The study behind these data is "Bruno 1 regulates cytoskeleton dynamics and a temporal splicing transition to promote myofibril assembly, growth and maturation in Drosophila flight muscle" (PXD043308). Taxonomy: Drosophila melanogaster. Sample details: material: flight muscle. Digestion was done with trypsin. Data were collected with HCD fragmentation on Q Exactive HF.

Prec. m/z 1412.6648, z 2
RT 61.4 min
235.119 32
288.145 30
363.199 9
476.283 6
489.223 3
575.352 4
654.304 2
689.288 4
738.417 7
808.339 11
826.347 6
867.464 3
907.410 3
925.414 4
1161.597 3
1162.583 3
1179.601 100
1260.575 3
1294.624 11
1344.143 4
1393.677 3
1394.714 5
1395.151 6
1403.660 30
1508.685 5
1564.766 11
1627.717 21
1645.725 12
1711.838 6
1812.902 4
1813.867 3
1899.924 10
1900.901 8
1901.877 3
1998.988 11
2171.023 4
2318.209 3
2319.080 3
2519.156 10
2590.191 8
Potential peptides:
1. HPASNFGDVSTFGNVDPTNEYVISTR | confident
Modified residues: none
Molecular formula: C123H182N34O43
Explained intensity: 90%
Taxon: Drosophila melanogaster
Observed mass: 2823.315 Da
Residues whose order the peaks leave open: S4-F6, G7-D8, G13-N14, P17-N19, S24-R26
Assigned peaks:
235.119  b2
288.145  b3-H2O
363.199  y3
476.283  y4
489.223  b5-H2O
575.352  y5
654.304  b6
738.417  y6
808.339  b8-H2O
826.347  b8
867.464  y7
907.410  b9-H2O
925.414  b9
1161.597  y10-H2O
1162.583  y10-NH3
1179.601  y10
1260.575  b12
1294.624  y11
1344.143  y25++
1393.677  y12
1403.660  parent-H2O++
1564.766  y14
1627.717  b16-H2O
1645.725  b16
1711.838  y15
1812.902  y16
1899.924  y17
1998.988  y18
2171.023  y20
2519.156  y23
2590.191  y24